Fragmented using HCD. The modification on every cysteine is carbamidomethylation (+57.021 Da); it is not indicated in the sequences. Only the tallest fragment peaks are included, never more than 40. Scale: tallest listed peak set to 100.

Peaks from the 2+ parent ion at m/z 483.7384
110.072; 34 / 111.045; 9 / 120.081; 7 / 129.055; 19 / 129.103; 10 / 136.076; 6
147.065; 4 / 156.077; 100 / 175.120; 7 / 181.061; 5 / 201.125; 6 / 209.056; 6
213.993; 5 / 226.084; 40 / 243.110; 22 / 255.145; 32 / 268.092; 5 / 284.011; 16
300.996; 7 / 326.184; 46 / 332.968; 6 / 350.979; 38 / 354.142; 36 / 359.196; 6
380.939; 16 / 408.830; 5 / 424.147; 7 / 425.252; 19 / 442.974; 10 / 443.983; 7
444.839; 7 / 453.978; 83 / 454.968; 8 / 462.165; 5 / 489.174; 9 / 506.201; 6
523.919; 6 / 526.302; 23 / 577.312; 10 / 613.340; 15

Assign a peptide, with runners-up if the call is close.
(-17.03)-QNQSTVAVH
How sure: 99%

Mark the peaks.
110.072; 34 Imm-H / 111.045; 9 n/a / 120.081; 7 n/a / 129.055; 19 n/a / 129.103; 10 n/a / 136.076; 6 n/a
147.065; 4 n/a / 156.077; 100 y1 / 175.120; 7 n/a / 181.061; 5 n/a / 201.125; 6 int(TV) / 209.056; 6 b2-NH3
213.993; 5 n/a / 226.084; 40 b2 / 243.110; 22 int(NQ) / 255.145; 32 y2 / 268.092; 5 n/a / 284.011; 16 n/a
300.996; 7 n/a / 326.184; 46 y3 / 332.968; 6 n/a / 350.979; 38 n/a / 354.142; 36 b3 / 359.196; 6 int(STVA)
380.939; 16 n/a / 408.830; 5 n/a / 424.147; 7 b4-NH3 / 425.252; 19 y4 / 442.974; 10 n/a / 443.983; 7 n/a
444.839; 7 n/a / 453.978; 83 n/a / 454.968; 8 n/a / 462.165; 5 n/a / 489.174; 9 n/a / 506.201; 6 n/a
523.919; 6 n/a / 526.302; 23 y5 / 577.312; 10 n/a / 613.340; 15 y6

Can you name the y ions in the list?
y1, y2, y3, y4, y5 and y6.

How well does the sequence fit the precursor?
That is an error of +5.8 ppm, since the calculated m/z is 483.7356.

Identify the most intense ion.
m/z 156.077, ion y1, the last residue (H), charge 1+.

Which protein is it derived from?
Basic helix-loop-helix ARNT-like protein 2 (BMAL2, Q8WYA1), residues 577 to 585.